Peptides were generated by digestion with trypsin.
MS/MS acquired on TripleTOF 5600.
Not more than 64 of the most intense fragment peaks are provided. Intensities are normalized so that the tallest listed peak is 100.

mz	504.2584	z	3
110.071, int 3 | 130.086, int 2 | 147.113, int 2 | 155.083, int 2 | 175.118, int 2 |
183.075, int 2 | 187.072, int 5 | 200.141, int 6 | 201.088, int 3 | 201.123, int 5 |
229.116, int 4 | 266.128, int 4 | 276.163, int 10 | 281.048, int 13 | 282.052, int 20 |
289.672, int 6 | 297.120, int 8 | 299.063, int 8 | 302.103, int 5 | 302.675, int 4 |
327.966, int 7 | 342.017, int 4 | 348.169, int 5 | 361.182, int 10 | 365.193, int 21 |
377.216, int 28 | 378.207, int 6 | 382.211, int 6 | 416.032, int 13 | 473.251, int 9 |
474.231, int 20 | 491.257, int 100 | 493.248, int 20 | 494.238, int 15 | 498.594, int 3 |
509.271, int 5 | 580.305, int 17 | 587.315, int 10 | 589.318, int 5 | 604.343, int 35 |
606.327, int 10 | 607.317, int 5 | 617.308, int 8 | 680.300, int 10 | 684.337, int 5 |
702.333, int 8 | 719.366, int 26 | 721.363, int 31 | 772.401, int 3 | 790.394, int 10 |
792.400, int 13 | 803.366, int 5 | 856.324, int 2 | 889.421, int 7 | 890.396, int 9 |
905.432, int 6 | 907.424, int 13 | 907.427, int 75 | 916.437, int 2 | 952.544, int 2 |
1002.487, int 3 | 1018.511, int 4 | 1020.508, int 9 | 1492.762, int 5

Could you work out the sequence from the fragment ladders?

Precursor neutral mass is 1509.753 Da (m/z 504.2584, charge state 3+).

Starting from water plus a proton (19.018), the y series reads from the C-terminus:
y1 175.118: +156.100 = R
y2 276.163: +101.045 = T
y3 377.216: +101.053 = T
y4 491.257: +114.041 = N
y5 604.343: +113.086 = L/I
y6 719.366: +115.023 = D
y7 790.394: +71.028 = A
y8 905.432: +115.038 = D
y9 1018.511: +113.079 = L/I
Mass difference, last y ion to MH+: 492.25 = an unresolved gap

b series | from N-terminus | start H+ (1.007):
b? 365.193: +364.186 = an unresolved gap
b? 493.248: +128.055 = Q
b? 606.327: +113.079 = L/I
b? 721.363: +115.036 = D
b? 792.400: +71.037 = A
b? 907.427: +115.027 = D
b? 1020.508: +113.081 = L/I

Partial sequence: (364.186 Da)QLDADLNTTR. Mass does not tell L from I, so L stands for either.

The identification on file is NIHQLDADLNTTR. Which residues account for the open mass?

- NIH: calculated 364.186, observed 364.186
Whole peptide: calculated 1509.754 Da, measured 1509.753.

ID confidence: 99%
Annotated peaks: y4 (491.257), b8 (907.427), y5 (604.343), b6 (721.363), y3 (377.216), y6 (719.366), b3 (365.193), y4-NH3 (474.231), b4 (493.248), int(HQLD) (494.238), b7 (792.400), y2 (276.163), b6++ (361.182), y7 (790.394), y5-NH3 (587.315), b5 (606.327), y4-H2O (473.251), b9 (1020.508), b8-NH3 (890.396), y6-NH3 (702.333), b8-H2O (889.421), a2 (200.141), y8 (905.432), int(DA) (187.072), int(LD-CO) (201.123), b3-NH3 (348.169), b5-NH3 (589.318), int(LD) (229.116), y5++ (302.675), y9 (1018.511), y7-H2O (772.401), imm(H) (110.071), b9-H2O (1002.487), y1 (175.118)